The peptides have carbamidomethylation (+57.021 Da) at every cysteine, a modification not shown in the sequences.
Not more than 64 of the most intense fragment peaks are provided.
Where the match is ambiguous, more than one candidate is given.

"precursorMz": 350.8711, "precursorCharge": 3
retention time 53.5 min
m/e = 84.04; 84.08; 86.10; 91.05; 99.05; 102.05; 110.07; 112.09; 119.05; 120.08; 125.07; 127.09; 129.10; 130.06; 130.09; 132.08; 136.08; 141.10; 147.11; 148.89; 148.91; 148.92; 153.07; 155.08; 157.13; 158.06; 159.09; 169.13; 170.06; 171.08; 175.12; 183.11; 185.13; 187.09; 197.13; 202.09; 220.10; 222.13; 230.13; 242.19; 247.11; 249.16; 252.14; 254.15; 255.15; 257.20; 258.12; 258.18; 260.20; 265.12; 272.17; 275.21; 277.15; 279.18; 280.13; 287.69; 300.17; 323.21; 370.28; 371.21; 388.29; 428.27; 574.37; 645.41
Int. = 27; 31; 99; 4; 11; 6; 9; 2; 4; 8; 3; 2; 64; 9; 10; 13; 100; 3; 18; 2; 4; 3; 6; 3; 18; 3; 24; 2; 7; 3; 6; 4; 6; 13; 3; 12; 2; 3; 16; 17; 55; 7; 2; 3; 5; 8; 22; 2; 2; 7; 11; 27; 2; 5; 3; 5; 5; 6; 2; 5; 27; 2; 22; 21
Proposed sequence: EYLAWLKK 0.99
Formula: C52H79N11O12; Precursor error: +0.5 ppm; Cleavages seen: 5 of 7; Species: Toxoplasma gondii; Neutral mass: 1049.591 Da
Explained peaks: 147.11 [y1 +K], 275.21 [y2 +K], 388.29 [y3 +L], 574.37 [y4 +W], 287.69 [y4++], 645.41 [y5 +A], 323.21 [y5++], 129.10 [y1-H2O], 130.09 [y1-NH3], 257.20 [y2-H2O], 258.18 [y2-NH3], 370.28 [y3-H2O], 279.18 [y4-NH3++], 102.05 [a1], 265.12 [a2], 157.13 [int(LA-CO)], 185.13 [int(LA)], 230.13 [int(AW-CO)], 242.19 [int(LK)], 249.16 [int(YL-CO)], 258.12 [int(AW)], 272.17 [int(WL-CO)], 277.15 [int(YL)], 300.17 [int(WL)], 371.21 [int(LAW)], 428.27 [int(WLK)], 84.04 [imm. E-H2O], 84.08 [imm. K-NH3], 86.10 [imm. L/I], 136.08 [imm. Y], 159.09 [imm. W]

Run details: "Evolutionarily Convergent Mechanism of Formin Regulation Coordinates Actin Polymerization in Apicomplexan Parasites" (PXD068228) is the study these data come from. Organism: Toxoplasma gondii ME49. The enzyme used for digestion was trypsin. Tandem mass spectra were obtained on Orbitrap Eclipse.